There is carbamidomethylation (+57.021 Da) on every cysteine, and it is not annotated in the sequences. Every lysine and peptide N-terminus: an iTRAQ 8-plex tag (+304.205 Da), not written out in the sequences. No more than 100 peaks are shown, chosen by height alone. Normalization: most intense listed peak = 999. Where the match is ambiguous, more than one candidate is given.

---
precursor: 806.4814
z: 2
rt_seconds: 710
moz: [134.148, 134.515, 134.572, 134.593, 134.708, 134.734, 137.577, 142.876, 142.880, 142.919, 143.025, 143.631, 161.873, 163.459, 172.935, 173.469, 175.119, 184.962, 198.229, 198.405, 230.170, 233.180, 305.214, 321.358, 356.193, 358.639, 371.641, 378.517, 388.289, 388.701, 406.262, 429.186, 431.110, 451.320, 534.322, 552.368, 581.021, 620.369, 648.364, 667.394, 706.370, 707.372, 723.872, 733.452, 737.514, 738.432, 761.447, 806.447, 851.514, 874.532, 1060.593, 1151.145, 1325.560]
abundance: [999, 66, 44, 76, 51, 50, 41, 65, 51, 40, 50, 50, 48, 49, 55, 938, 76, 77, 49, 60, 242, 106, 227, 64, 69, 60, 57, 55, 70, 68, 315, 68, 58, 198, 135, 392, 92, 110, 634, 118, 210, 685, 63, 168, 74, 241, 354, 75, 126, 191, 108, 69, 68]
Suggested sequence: TQNIIADTK, probability 99%
Modifications: only the fixed ones
Molecular formula: C56[13C]14H122N18[15N]2O22
Monoisotopic mass: 1610.9453 Da
Error: +1.8 ppm
Share of listed intensity explained: 40%
Cleavages seen: 8 of 8
Source protein: Aminopeptidase Y (APE3, P37302)
Location: 293-301
Neutral mass: 1610.948 Da
Residues the ladder does not order: none
Marked peaks: 305.214 [whole tag], 356.193 [int(QNI)], 406.262 [b1], 451.320 [y1], 534.322 [b2], 552.368 [y2], 620.369 [a3], 648.364 [b3], 667.394 [y3], 733.452 [a4], 738.432 [y4], 761.447 [b4], 851.514 [y5], 874.532 [b5], 1060.593 [b7]

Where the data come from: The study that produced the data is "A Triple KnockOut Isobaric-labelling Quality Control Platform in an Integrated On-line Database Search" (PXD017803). The sample was obtained from Saccharomyces cerevisiae. Proteolysis was carried out with trypsin. Fragmentation was carried out by HCD.